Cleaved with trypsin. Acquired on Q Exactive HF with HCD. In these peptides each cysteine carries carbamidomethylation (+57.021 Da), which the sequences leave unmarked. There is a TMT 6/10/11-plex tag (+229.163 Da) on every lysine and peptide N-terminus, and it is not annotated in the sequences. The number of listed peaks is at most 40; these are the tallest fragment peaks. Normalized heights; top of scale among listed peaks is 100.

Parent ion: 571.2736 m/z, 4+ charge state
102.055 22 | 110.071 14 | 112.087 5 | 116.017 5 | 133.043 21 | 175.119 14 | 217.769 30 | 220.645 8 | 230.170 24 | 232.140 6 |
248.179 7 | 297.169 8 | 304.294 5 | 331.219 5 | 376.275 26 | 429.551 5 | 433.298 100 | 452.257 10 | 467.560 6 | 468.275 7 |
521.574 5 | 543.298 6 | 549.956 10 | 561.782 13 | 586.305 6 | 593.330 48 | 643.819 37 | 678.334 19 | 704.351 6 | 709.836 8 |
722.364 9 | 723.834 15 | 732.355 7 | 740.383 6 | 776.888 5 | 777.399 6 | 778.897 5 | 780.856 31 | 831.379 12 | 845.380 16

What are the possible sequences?
THTGERPYDCNECGK (confident)

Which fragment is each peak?
- 376.275: y1
- 433.298: y2
- 593.330: y3
- 297.169: y3^2
- 722.364: y4
- 331.219: b1
- 468.275: b2
- 586.305: b8^2
- 643.819: b9^2
- 429.551: b9^3
- 723.834: b10^2
- 780.856: b11^2
- 845.380: b12^2
- 704.351: y4-H2O
- 102.055: imm E
- 110.071: imm H
- 112.087: imm R-NH3
- 133.043: imm C(cam)
- 230.170: cleaved tag

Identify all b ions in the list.
b1, b2, b8, b9, b10, b11 and b12.